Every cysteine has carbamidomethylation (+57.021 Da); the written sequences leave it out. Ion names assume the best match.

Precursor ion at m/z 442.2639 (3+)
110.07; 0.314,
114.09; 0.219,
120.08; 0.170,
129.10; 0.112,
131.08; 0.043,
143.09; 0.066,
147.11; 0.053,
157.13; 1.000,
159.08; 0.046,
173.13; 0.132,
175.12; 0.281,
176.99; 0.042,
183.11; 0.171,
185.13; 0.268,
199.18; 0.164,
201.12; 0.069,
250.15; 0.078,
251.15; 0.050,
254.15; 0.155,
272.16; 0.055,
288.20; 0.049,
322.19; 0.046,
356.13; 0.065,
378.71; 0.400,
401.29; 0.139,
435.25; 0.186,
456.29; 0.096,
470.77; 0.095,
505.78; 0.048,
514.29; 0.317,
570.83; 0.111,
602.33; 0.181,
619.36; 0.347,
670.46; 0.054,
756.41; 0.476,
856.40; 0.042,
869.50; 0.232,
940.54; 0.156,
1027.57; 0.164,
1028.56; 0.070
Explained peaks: 175.12 -> y1, 288.20 -> y2, 401.29 -> y3, 619.36 -> y4, 756.41 -> y5, 378.71 -> y5^2, 869.50 -> y6, 435.25 -> y6^2, 940.54 -> y7, 470.77 -> y7^2, 1027.57 -> y8, 514.29 -> y8^2, 570.83 -> y9^2, 185.13 -> b2, 602.33 -> y4-NH3, 505.78 -> y8-NH3^2, 157.13 -> a2, 131.08 -> internal SA-CO, 159.08 -> internal SA, 173.13 -> internal LS-CO, 183.11 -> internal LS-H2O, 201.12 -> internal LS, 251.15 -> internal LH, 254.15 -> internal LSA-H2O, 272.16 -> internal LSA, 322.19 -> internal ALH, 356.13 -> internal HW[+31.9898], 110.07 -> imm. H
Best hit: ALLSALHW[+31.9898]LLR [good]
Modifications: dioxidation on W8
Monoisotopic mass: 1323.7663 Da
Precursor mass error: +2.7 ppm
Bonds covered: 9 of 10
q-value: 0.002

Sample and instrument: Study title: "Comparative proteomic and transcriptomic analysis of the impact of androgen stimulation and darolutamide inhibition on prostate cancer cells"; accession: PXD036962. This sample is of Homo sapiens origin. Experimental condition: strain: VCaP; material: prostate cancer cell line. The peptides result from digestion with trypsin. Which instrument and fragmentation? Q Exactive Plus and HCD.